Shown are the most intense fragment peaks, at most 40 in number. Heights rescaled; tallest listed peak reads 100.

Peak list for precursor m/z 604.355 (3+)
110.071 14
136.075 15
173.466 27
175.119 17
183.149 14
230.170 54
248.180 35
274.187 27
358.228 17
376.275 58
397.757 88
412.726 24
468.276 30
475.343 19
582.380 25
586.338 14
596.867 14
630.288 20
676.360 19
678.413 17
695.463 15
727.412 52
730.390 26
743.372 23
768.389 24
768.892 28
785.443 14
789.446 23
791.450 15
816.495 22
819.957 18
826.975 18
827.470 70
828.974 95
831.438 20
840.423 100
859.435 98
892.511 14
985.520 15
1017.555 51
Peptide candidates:
1. [TMT6plex]-QFNGLIDVYRK[TMT6plex] [high]
PTMs: a TMT 6/10/11-plex tag on the N-terminus and a TMT 6/10/11-plex tag on K11
Bond coverage: 6 of 10
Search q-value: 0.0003
Protein match: ADP/ATP translocase (CTHT_0015330, G0S1Y8)
Residues: 162-172
Taxon: Chaetomium thermophilum
Stretches of unproven order: F2-N3, I6-D7, V8-R10
Fragment matches:
mz,ion
136.075,immonium Y
230.170,intact tag
358.228,b1
376.275,y1
397.757,y4++
596.867,y8++
676.360,b4
678.413,y3-NH3
789.446,b5
892.511,y5-NH3
1017.555,b7
Probably mixed in: [TMT6plex]-AVGESGEIPLEYYR [z=3] - y1 175.119, b4 586.338, y4 630.288, b6 730.390, y5 743.372, y6 840.423, b7 859.435

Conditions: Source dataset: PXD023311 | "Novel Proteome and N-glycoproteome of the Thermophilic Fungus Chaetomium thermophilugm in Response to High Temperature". The sample was sourced from Thermochaetoides thermophila. Recorded for this sample: strain: CGMCC 3.17990; material: mycelium; medium: CCM medium; time: 3 days growth; temperature: 30, 50 and 55 °C mixed in one TMT set; fraction: 8. Proteins were cut into peptides with trypsin. Fragmentation: HCD; instrument: Q Exactive Plus.